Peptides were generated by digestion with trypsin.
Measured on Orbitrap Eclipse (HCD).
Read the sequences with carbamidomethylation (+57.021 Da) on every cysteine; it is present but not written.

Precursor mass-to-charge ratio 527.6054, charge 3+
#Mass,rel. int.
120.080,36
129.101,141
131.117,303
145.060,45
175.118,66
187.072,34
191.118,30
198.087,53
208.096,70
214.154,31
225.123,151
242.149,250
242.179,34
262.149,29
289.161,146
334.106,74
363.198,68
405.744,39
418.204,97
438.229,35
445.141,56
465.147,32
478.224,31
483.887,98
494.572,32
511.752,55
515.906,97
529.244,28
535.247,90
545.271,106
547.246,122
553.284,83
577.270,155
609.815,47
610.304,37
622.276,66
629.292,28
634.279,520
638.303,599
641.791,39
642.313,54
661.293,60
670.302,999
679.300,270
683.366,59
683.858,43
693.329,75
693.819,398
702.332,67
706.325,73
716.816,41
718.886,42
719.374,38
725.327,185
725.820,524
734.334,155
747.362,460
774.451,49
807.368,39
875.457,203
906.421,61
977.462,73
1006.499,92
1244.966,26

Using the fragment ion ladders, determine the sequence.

The precursor at m/z 527.6054 with charge 3+ has a neutral mass of 1579.794 Da.

y ions, from the C-terminus, starting at water plus a proton (19.018):
y1 175.118: +156.100 = R
y2 262.149: +87.031 = S
y3 363.198: +101.049 = T
y4 478.224: +115.026 = D
y5 535.247: +57.023 = G
y6 622.276: +87.029 = S
y7 679.300: +57.024 = G
y8 807.368: +128.068 = Q
y9 906.421: +99.053 = V
y10 977.462: +71.041 = A
Spacing between the final y ion and MH+: 603.34 = an open gap

b-ion ladder, read starting at the N-terminus, from a single proton (1.007):
b2 145.060: +144.053 = possibly G + S
b? 774.451: +629.391 = an open gap

The complement of y 977.462 lies 459.29 from b 145.060: an open gap

That gives {144.053}{459.29}AVQGSGDTSR; these steps do not settle the rest.

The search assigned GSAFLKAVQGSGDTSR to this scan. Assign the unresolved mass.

GS weighs 144.053, for the gap of 144.053.
AFLK weighs 459.285, for the gap of 459.29.
Total: 1579.795 Da calculated, 1579.794 Da from the precursor.

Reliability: very high, 99%
Peaks accounted for: 679.30: y7 | 535.25: y5 | 553.28: y11^2+ | 977.46: y10 | 363.20: y3 | 622.28: y6 | 175.12: y1 | 906.42: y9 | 661.29: y7-18 | 683.37: y13^2+ | 198.09: b3-18 | 774.45: b8 | 609.82: b13^2+ | 145.06: b2 | 718.89: y14^2+ | 807.37: y8 | 120.08: imm(F) | 478.22: y4 | 262.15: y2
Another precursor seems to contribute: LQGEM[Oxidation]MKLSEENR/3 at m/z 527.59, with 242.15: b2 | 289.16: y2 | 418.20: y3 | 547.25: y4 | 634.28: y5 | 747.36: y6 | 875.46: y7 | 1006.50: y8